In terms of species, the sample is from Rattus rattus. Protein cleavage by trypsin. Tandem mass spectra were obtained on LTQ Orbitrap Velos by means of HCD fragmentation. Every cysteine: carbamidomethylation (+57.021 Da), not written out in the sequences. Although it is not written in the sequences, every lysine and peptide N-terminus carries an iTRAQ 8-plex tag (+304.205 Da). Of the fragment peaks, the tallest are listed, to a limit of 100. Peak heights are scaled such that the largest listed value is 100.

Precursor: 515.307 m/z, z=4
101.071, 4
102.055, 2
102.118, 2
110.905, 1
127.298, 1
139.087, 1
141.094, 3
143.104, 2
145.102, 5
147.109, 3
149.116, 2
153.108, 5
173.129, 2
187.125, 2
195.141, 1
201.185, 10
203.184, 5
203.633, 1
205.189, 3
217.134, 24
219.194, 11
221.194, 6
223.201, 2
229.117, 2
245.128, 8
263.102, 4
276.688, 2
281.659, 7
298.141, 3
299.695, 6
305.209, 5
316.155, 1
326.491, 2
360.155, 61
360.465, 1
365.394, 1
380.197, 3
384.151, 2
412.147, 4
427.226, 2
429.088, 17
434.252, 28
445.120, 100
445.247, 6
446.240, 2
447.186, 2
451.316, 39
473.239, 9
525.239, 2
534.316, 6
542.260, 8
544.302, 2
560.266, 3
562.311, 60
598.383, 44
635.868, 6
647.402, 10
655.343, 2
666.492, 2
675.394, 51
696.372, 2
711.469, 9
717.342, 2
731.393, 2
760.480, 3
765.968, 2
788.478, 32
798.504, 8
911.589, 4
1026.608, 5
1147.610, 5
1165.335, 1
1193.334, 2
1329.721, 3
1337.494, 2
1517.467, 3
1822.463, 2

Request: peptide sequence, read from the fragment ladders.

The precursor is at m/z 515.307, its charge is 4+, and its neutral mass is 2057.199 Da.

y ladder, read from the C-terminal end, beginning with water plus a proton (19.018):
y1 451.316: +432.298 = K(+304.21)
y2 598.383: +147.067 = F
y3 711.469: +113.086 = L/I
y4 798.504: +87.035 = S
y5 911.589: +113.085 = L/I
y6 1026.608: +115.019 = D
The last y ion falls 1031.60 short of MH+, which corresponds to a stretch of undetermined residues

From a start of one proton (1.007), the b ions read from the N-terminal end:
b1 434.252: +433.245 = E with the terminal +304.21
b2 562.311: +128.059 = Q
b3 675.394: +113.083 = L/I
b4 788.478: +113.084 = L/I

Given the precursor mass, the b ion at 788.478 and the y ion at 1026.608 break bonds that are 244.13 apart: a mass that would fit F + P, or L/I + M

Partial sequence: EQLL[gap 244.13]DLSLFK. L = Leu or Ile.

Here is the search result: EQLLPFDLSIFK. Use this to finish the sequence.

PF accounts for the 244.13 gap (calc. 244.121).
Calculated mass 2057.202 Da; observed 2057.199 Da.

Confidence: 99%
Ions assigned:
immonium Q	101.071
immonium E	102.055
PF-CO internal	217.134
DL internal	229.117
PF internal	245.128
FD internal	263.102
y_2++	299.695
intact tag	305.209
PFD internal	360.155
b_1+	434.252
y_1+	451.316
LPFD internal	473.239
a_2+	534.316
b_2-H2O+	544.302
PFDLS internal	560.266
b_2+	562.311
y_2+	598.383
y_8++	635.868
a_3+	647.402
b_3+	675.394
y_3+	711.469
a_4+	760.480
b_4+	788.478
y_4+	798.504
y_5+	911.589
y_6+	1026.608
b_9-H2O+	1329.721